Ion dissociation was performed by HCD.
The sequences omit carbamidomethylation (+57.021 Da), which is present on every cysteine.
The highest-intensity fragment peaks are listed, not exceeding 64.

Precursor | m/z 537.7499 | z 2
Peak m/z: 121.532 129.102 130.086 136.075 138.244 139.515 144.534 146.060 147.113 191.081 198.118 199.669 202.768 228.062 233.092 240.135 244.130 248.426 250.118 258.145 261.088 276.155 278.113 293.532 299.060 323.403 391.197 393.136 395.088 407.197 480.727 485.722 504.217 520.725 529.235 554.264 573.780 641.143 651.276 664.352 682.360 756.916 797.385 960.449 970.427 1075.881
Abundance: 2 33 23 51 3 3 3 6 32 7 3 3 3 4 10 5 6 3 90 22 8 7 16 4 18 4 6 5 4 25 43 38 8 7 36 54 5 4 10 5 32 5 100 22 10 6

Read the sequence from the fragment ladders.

From precursor m/z 537.7499 and charge 2+, the neutral mass comes to 1073.485 Da.

y-ion series, C-terminus onward, starting at 19.018 (water plus a proton):
y1 147.113: +128.095 = K
y2 276.155: +129.042 = E
y3 407.197: +131.042 = M
y4 554.264: +147.067 = F
y5 682.360: +128.096 = K
y6 797.385: +115.025 = D
y7 960.449: +163.064 = Y
Step from the final y ion to the whole peptide (MH+): 114.04 = N

In the b series, reading runs from the N-terminus and begins at a proton (1.007):
b2 278.113: +277.106 = a mass that would fit N + Y
b3 393.136: +115.023 = D

Record: peptide NYDKFMEK, matched; mass 1073.485 Da, calculated.

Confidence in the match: confident, 99%
Identified fragments: y(1) +K (147.113), y(2) +E (276.155), y(3) +M (407.197), y(4) +F (554.264), y(5) +K (682.360), y(6) +D (797.385), y(7) +Y (960.449), y(7)++ (480.727), b(2) +NY (278.113), b(3) +D (393.136), y(1)-H2O (129.102), y(1)-NH3 (130.086), y(2)-H2O (258.145), y(5)-H2O (664.352), b(2)-NH3 (261.088), b(5)-NH3 (651.276), a(2) (250.118), parent-NH3++ (529.235), DK internal (244.130), DKF internal (391.197), immonium Y (136.075)